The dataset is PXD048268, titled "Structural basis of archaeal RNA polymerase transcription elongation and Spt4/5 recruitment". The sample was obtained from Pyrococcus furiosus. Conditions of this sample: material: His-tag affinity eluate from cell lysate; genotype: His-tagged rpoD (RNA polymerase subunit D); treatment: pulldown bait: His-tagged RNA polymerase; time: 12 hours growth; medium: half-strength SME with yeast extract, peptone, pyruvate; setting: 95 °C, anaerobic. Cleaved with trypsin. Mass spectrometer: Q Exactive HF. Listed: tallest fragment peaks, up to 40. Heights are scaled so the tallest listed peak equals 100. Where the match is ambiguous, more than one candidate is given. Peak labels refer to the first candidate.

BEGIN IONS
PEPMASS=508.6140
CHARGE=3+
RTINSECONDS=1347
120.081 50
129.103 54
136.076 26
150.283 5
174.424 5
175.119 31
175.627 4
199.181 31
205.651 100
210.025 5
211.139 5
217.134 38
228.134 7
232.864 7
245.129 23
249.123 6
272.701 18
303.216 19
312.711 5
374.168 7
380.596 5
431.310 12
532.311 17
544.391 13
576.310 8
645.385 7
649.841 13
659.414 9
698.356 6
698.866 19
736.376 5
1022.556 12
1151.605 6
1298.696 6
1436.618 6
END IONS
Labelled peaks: 175.12 [y1+ +R] | 303.22 [y2+ +K] | 431.31 [y3+ +K] | 544.39 [y4+ +L] | 272.70 [y4++] | 659.41 [y5+ +D] | 1022.56 [y8+ +SFE] | 1151.61 [y9+ +E] | 576.31 [y9++] | 1298.70 [y10+ +F] | 649.84 [y10++] | 698.36 [y11++ +P] | 736.38 [b6+] | 374.17 [int. PFE] | 120.08 [immonium F]
Putative peptide: KPFESFEDLKKR (99%)
Mods: none
Calculated mass: 1522.8144 Da
Intensity explained: 36%
Cleavages seen: 10 of 11
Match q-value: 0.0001
From protein: DUF655 domain-containing protein (PFDSM3638_09365, A0A5C0XXH2)
Residues whose order the peaks leave open: S5-F6